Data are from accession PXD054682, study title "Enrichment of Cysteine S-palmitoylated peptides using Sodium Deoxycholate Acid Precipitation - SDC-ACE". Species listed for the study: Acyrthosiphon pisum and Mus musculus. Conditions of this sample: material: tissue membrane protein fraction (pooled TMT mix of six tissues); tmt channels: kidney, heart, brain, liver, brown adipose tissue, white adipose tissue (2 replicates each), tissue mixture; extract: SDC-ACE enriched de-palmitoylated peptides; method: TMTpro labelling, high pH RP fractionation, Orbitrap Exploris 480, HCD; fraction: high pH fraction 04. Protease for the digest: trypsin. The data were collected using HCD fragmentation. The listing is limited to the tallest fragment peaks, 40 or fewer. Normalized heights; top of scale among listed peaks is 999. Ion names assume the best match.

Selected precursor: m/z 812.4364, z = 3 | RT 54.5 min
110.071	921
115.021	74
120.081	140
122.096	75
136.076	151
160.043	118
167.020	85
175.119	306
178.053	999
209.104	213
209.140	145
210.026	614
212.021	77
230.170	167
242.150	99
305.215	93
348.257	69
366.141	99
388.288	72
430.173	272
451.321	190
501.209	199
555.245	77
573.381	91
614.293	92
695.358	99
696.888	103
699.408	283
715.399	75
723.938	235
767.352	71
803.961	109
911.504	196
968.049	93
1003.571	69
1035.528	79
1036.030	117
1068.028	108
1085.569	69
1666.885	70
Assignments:
110.071 → Imm-H
136.076 → Imm-Y
305.215 → intact tag
430.173 → b3+
451.321 → y1+
501.209 → b4+
573.381 → y4++
614.293 → b5+
723.938 → y7++
803.961 → y8++
911.504 → y10++
968.049 → y11++
1003.571 → y12++
Sequence: YEHALSQC[+57.0215]SVDVYK[+304.2071]K[+304.2071] [99%]
Modified residues: carbamidomethylation on C8, a TMTpro tag on K14 and a TMTpro tag on K15
Monoisotopic mass: 2434.2812 Da
Intensity explained: 38%
Bond coverage: 7 of 14
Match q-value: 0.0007
Source protein: Dynactin subunit 1 (Dctn1, O08788)
Species: Mus musculus
Observed mass: 2434.287 Da